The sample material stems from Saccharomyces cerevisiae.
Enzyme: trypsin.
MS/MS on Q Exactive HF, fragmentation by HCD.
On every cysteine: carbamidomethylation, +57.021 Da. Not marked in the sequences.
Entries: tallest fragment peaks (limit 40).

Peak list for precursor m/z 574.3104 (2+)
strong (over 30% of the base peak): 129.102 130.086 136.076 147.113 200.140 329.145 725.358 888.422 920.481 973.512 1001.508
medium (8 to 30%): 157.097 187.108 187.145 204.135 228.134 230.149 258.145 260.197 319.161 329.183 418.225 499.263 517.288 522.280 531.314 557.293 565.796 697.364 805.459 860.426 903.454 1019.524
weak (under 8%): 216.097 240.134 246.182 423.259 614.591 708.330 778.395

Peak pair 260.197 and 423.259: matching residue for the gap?
Subtraction gives 163.062, which matches the residue mass of tyrosine (Y) (163.063).

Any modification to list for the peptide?
No, nothing to report.

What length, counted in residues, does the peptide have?
9 residues.

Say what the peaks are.
mz,ion
129.10,y1-H2O
130.09,y1-NH3
136.08,immonium Y
147.11,y1
200.14,a2
228.13,b2
260.20,y2
423.26,y3
499.26,b4
517.29,y8 2+
565.80,p-NH3 2+
697.36,a6
708.33,b6-NH3
725.36,b6
805.46,y6
860.43,a7
888.42,b7
903.45,y7-NH3
920.48,y7
973.51,a8
1001.51,b8

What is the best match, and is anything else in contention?
NLDRPEYLK
Certainty: 99%

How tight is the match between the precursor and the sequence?
The calculated m/z is 574.3089, so the error is +2.5 ppm.

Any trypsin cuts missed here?
Zero missed sites.